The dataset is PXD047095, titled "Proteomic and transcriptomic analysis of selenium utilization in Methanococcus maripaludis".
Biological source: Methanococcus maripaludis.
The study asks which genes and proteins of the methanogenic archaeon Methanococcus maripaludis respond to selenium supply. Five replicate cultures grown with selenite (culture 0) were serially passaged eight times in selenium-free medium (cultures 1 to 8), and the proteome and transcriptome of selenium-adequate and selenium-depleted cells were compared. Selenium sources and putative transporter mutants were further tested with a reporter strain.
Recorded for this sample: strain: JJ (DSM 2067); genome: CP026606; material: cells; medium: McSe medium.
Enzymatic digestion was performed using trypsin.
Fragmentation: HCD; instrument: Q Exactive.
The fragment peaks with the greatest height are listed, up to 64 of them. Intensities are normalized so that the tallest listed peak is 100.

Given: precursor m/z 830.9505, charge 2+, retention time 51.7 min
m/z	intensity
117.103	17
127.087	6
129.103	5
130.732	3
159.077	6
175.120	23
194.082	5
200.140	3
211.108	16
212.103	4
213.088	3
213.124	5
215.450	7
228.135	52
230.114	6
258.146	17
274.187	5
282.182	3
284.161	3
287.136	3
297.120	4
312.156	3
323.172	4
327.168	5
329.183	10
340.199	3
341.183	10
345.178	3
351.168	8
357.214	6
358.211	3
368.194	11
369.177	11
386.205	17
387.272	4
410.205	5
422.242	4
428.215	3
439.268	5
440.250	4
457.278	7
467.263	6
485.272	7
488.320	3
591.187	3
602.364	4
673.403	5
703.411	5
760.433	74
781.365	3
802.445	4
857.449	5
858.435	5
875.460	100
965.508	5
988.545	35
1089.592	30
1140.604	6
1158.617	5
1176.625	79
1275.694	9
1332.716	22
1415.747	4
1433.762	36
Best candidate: VQTGVSTIDGTNTLVR
ID confidence: 99%
Modified residues: none
Calculated monoisotopic mass: 1659.8792 Da
Mass error: +4.4 ppm
Intensity explained: 81%
Protein: A-type ATP synthase subunit B (atpB, Q6LYE6)
Neutral mass: 1659.886 Da
Specificity: one end was not made by the enzyme
Order not fixed by the main ion series: V1-Q2
Annotated peaks:
117.103	17	unknown
127.087	6	unknown
129.103	5	unknown
130.732	3	unknown
159.077	6	internal-TG
175.120	23	y1
194.082	5	unknown
200.140	3	a2
211.108	16	b2-NH3
212.103	4	internal-QT-H2O
213.088	3	unknown
213.124	5	unknown
215.450	7	unknown
228.135	52	b2
230.114	6	internal-QT
258.146	17	internal-TGV
274.187	5	y2
282.182	3	unknown
284.161	3	unknown
287.136	3	internal-QTG
297.120	4	unknown
312.156	3	b3-NH3
323.172	4	unknown
327.168	5	unknown
329.183	10	b3
340.199	3	unknown
341.183	10	unknown
345.178	3	internal-TGVS
351.168	8	unknown
357.214	6	unknown
358.211	3	a4
368.194	11	b4-H2O
369.177	11	b4-NH3
386.205	17	b4
387.272	4	y3
410.205	5	unknown
422.242	4	unknown
428.215	3	unknown
439.268	5	unknown
440.250	4	unknown
457.278	7	a5
467.263	6	b5-H2O
485.272	7	b5
488.320	3	y4
591.187	3	unknown
602.364	4	y5
673.403	5	unknown
703.411	5	y6
760.433	74	y7
781.365	3	unknown
802.445	4	unknown
857.449	5	y8-H2O
858.435	5	y8-NH3
875.460	100	y8
965.508	5	unknown
988.545	35	y9
1089.592	30	y10
1140.604	6	unknown
1158.617	5	y11-H2O
1176.625	79	y11
1275.694	9	y12
1332.716	22	y13
1415.747	4	y14-H2O
1433.762	36	y14